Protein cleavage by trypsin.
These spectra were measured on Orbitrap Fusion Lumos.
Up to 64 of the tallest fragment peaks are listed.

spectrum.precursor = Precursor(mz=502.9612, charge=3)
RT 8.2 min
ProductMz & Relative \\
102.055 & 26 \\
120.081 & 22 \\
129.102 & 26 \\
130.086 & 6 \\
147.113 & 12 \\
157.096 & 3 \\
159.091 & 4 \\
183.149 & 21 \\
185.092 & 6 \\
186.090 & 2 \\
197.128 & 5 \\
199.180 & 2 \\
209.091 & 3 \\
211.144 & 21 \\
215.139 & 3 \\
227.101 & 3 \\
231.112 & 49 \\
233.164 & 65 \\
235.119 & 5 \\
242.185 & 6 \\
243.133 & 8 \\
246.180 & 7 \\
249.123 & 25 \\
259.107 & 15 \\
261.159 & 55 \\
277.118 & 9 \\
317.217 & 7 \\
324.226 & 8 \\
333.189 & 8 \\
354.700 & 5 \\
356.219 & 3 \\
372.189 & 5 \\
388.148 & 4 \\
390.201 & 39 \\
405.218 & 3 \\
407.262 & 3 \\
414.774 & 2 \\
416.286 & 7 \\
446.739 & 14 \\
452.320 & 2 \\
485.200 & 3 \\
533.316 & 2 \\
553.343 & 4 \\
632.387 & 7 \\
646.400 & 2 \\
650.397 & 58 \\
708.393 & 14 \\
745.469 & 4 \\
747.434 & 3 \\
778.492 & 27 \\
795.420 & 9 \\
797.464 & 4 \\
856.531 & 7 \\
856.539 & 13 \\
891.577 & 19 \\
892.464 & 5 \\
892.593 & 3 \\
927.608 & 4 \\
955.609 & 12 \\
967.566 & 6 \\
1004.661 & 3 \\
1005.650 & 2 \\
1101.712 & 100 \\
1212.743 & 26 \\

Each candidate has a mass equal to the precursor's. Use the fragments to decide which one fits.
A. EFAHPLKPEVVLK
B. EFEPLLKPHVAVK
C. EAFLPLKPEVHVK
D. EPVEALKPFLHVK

EFEPLLKPHVAVK, labeled B. b and y ions matched to peaks: 2 for A, 11 for B, 4 for C and 3 for D.

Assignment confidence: near certain, 99%
Fragment assignments:
* 102.055 = a1
* 120.081 = imm. F
* 129.102 = y1-H2O
* 130.086 = y1-NH3
* 147.113 = y1
* 183.149 = internal PL-CO
* 209.091 = internal EP-H2O
* 211.144 = internal PL
* 227.101 = internal EP
* 235.119 = internal PH
* 242.185 = internal LK
* 246.180 = y2
* 249.123 = a2
* 259.107 = b2-H2O
* 277.118 = b2
* 317.217 = y3
* 324.226 = internal PLL
* 388.148 = b3-H2O
* 416.286 = y4
* 452.320 = internal PLLK
* 485.200 = b4-H2O
* 553.343 = y5
* 650.397 = y6
* 778.492 = y7
* 891.577 = y8
* 1004.661 = y9
* 1101.712 = y10
* 1212.743 = y11-H2O